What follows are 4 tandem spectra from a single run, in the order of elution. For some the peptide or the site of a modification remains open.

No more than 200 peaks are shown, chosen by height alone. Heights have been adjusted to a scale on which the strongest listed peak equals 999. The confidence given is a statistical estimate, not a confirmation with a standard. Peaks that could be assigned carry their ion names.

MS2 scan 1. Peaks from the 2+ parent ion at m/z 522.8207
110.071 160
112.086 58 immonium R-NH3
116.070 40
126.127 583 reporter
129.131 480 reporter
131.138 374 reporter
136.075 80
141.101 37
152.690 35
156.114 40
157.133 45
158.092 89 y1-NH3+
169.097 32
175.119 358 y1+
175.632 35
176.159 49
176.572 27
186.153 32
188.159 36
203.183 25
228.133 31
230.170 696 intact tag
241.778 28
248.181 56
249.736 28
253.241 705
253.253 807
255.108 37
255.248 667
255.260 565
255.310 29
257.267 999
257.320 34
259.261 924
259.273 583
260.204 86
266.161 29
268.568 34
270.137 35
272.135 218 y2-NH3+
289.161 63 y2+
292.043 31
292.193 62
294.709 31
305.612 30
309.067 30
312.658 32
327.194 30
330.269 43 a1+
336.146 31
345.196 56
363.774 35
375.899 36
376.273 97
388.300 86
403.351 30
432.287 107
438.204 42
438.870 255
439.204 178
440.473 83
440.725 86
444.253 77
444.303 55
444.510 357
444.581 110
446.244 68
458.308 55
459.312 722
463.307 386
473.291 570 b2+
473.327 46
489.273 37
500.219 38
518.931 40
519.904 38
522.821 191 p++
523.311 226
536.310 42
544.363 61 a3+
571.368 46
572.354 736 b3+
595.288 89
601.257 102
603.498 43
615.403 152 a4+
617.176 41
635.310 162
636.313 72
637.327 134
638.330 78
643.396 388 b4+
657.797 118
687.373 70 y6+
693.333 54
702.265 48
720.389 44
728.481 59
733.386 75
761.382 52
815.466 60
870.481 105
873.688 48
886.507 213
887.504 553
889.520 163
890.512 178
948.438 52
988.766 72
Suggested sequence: K(+229.16)DVAINR
Estimated confidence: 75%
Alternative assignments: (+229.16)-KDVAINR (10%); something unlisted (15%)
Localization is not certain.
Species: Mytilus galloprovincialis

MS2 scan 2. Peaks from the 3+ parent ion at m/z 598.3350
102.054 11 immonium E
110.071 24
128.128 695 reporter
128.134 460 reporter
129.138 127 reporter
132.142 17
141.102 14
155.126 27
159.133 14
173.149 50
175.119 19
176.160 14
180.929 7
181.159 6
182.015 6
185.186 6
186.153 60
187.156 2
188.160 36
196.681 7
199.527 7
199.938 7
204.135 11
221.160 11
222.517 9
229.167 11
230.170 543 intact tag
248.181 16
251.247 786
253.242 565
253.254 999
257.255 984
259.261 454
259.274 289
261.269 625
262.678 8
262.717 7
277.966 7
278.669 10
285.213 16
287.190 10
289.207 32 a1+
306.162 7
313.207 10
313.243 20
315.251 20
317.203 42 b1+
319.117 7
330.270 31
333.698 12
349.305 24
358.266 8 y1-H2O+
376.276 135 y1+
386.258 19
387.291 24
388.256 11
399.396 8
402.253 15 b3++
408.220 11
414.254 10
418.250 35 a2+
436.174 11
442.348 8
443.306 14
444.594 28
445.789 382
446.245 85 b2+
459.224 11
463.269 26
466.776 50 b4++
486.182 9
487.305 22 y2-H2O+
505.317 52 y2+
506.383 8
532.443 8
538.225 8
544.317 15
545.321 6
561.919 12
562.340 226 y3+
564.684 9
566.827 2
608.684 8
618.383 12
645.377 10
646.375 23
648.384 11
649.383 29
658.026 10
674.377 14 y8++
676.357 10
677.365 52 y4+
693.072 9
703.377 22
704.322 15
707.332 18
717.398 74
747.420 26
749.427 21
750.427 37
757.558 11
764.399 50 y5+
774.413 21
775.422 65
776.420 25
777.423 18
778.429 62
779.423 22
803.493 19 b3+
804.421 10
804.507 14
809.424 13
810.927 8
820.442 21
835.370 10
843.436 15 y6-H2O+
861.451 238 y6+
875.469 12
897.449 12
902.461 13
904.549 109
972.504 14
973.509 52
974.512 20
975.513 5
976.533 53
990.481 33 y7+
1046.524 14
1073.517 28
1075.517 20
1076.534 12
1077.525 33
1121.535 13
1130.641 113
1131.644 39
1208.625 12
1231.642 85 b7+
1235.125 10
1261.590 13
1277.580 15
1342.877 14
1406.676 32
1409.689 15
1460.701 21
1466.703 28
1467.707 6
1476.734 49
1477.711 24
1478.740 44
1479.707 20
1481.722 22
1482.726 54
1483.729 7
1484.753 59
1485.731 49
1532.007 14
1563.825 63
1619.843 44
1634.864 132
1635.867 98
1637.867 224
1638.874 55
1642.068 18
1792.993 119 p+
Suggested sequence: (+229.16)-SEK(+229.16)EPSN(+0.98)GEK(+229.16)
Estimated confidence: 90%
Precursor error: +0.5 ppm; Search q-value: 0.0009; Residues the ladder does not order: none

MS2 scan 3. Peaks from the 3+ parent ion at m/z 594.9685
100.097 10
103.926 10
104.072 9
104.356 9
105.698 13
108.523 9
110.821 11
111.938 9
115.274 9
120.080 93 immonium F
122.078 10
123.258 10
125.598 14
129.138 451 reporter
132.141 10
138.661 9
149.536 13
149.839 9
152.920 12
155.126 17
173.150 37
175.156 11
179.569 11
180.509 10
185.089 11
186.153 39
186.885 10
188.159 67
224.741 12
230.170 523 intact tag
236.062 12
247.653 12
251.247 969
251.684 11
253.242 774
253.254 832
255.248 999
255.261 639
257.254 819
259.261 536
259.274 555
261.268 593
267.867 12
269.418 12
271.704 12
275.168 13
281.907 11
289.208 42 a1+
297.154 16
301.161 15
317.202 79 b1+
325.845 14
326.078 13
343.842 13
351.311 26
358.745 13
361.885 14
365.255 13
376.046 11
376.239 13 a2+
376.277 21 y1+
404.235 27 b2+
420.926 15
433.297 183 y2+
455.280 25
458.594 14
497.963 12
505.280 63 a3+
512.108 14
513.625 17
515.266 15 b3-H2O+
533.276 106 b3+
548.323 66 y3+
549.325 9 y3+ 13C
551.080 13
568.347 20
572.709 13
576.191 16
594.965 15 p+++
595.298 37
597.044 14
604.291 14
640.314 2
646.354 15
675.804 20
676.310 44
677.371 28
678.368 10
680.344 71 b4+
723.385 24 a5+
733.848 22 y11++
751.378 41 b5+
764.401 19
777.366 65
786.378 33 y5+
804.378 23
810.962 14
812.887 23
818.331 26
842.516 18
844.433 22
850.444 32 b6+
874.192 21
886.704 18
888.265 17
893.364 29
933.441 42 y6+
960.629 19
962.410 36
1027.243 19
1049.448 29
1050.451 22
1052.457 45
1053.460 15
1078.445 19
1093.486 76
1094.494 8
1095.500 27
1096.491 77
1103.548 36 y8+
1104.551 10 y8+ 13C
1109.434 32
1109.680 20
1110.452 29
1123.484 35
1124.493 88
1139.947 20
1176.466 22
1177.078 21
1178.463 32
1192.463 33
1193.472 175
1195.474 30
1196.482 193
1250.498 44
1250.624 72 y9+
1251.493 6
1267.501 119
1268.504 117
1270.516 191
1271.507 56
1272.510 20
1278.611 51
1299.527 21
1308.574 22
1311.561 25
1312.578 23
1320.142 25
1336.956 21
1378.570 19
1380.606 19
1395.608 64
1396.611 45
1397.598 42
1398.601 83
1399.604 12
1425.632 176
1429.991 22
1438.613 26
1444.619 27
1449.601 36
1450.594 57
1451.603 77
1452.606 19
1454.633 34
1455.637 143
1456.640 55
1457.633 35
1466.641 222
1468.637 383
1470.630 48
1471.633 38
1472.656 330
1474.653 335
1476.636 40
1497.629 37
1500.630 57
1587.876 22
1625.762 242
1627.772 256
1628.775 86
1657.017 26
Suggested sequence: (+229.16)-SSEFAVFSEDGK(+229.16) and a sodium ion in place of a proton (+21.982 Da), position not fixed by the fragments
Estimated confidence: 40%
Alternative assignments: something unlisted (60%)

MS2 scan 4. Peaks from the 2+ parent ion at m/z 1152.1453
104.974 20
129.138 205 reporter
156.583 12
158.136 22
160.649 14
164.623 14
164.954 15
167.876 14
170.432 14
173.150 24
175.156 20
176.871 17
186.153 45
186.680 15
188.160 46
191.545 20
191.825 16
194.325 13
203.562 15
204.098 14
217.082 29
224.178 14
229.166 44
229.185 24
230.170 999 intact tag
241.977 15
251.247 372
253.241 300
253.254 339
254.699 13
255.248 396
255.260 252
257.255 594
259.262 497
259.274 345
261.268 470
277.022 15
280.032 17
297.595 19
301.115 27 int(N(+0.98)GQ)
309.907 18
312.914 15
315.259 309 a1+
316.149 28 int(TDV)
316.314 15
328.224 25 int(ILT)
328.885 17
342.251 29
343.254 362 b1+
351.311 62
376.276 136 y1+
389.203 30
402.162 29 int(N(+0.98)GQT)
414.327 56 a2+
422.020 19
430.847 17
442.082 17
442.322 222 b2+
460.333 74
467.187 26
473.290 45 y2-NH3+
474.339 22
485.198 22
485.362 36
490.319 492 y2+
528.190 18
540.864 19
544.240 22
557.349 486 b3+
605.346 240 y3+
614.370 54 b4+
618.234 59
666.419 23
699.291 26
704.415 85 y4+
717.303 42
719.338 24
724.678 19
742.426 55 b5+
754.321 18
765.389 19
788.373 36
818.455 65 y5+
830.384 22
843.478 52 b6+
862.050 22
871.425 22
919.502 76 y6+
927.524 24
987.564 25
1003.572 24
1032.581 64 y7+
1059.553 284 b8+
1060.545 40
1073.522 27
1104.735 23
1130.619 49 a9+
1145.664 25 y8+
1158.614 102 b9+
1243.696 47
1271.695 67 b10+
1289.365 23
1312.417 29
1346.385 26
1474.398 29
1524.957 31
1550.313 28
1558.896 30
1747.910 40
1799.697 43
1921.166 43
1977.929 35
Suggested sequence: (+229.16)-IVN(+0.98)GQTTDVILTNVN(+0.98)NK(+229.16)
Estimated confidence: 99%
Precursor error: -1.1 ppm; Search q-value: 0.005; Species: Mytilus galloprovincialis; Residues the ladder does not order: T7-D8

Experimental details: Taxon: Mytilus galloprovincialis. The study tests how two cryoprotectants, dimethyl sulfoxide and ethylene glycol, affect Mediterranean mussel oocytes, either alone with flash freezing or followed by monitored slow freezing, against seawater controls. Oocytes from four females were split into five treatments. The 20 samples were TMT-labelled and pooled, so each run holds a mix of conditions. Sample conditions: material: oocytes; multiplexed conditions: seawater control, DMSO 1.5 M, ethylene glycol 1.5 M, each cryoprotectant with flash freezing or monitored slow freezing; fraction: 3. For digestion, trypsin was used. Which instrument? LTQ Orbitrap Elite.